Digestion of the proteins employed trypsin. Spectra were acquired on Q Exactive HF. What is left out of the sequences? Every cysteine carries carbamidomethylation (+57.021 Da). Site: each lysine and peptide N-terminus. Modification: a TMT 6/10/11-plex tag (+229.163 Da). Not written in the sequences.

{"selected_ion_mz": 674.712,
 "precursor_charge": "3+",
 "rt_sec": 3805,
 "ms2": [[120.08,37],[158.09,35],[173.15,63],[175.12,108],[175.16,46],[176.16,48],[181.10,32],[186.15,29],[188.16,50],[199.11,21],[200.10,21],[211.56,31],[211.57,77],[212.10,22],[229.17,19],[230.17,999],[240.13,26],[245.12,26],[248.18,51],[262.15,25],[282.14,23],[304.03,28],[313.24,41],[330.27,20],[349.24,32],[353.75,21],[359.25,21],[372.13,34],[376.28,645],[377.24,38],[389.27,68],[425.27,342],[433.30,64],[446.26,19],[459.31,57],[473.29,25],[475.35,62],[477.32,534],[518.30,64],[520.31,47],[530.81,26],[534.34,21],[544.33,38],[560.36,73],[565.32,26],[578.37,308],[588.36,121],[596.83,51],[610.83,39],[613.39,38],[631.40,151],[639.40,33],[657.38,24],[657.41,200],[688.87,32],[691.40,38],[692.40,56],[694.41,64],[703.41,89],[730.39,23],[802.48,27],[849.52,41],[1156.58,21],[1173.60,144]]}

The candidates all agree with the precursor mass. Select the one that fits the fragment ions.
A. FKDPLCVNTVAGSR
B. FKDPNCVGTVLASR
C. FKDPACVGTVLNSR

The answer is FKDPNCVGTVLASR, option B.

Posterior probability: 99%
Annotation: 120.08 immonium F; 158.09 y1-NH3; 175.12 y1; 230.17 cleaved tag; 245.12 y2-NH3; 262.15 y2; 349.24 a1; 377.24 b1; 425.27 b3^2; 530.81 b5^2; 610.83 b6^2; 688.87 b8^2; 703.41 y7; 730.39 b9-H2O^2; 802.48 y8; 849.52 b3; 1156.58 y11-NH3; 1173.60 y11